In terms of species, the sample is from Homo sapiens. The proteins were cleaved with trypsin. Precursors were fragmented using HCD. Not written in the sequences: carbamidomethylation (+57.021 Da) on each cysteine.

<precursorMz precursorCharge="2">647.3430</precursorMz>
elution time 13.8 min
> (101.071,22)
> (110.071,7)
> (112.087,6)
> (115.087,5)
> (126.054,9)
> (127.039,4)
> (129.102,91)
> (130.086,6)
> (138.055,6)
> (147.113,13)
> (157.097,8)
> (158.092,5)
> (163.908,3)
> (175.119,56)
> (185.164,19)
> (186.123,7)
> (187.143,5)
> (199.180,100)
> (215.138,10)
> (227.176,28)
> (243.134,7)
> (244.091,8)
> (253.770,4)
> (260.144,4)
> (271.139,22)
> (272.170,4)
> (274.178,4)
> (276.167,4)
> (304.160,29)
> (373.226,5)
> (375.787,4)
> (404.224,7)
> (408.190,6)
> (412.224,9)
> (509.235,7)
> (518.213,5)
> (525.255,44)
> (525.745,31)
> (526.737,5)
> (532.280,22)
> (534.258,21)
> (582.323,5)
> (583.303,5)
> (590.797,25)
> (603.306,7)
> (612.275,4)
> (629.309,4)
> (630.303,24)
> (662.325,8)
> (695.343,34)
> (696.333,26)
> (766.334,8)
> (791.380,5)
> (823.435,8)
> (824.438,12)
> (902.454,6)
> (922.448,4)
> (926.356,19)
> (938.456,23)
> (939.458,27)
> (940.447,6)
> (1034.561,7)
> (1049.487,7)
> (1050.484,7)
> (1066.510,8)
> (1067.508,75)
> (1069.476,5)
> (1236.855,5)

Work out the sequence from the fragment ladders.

The neutral mass of the precursor (m/z 647.3430, 2+) is 1292.671 Da.

y series (read from the C-terminus; start 19.018, water plus a proton):
y1 175.119: +156.101 = R
y2 276.167: +101.048 = T
y3 404.224: +128.057 = Q
y4 532.280: +128.056 = Q
y5 695.343: +163.063 = Y
y6 823.435: +128.092 = K
y7 938.456: +115.021 = D
y8 1067.508: +129.052 = perhaps E
Remaining mass between the last y ion and MH+: 226.17 = perhaps L/I + L/I

These singly charged ions give only part of the sequence: (226.17 Da)(129.052 Da)DKYQQTR.

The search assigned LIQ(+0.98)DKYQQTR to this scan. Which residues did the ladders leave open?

LI accounts for the 226.17 gap (calc. 226.168).
Q(+0.98) accounts for the 129.052 gap (calc. 129.043).
Total: 1292.672 Da calculated, 1292.671 Da from the precursor.

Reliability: 98%
Annotation:
Imm-Q	101.071
Imm-R-NH3	112.087
y1-NH3	158.092
y1	175.119
a2	199.180
internal IQ(+0.98)-CO	215.138
b2	227.176
internal IQ(+0.98)	243.134
y2	276.167
y3	404.224
y6^2	412.224
y8-H2O^2	525.255
y8-NH3^2	525.745
y4	532.280
y8^2	534.258
b5-NH3	582.323
y9^2	590.797
y5	695.343
y6	823.435
y7	938.456
y7 13C	939.458
y8-H2O	1049.487
y8-NH3	1050.484
y8	1067.508
Further peaks fit a co-eluting peptide: GVNVCQETCTK, charge 2, m/z 648.29; its peaks: y1 147.113, b2 157.097, b3 271.139, y3 408.190, y4 509.235, y6 766.334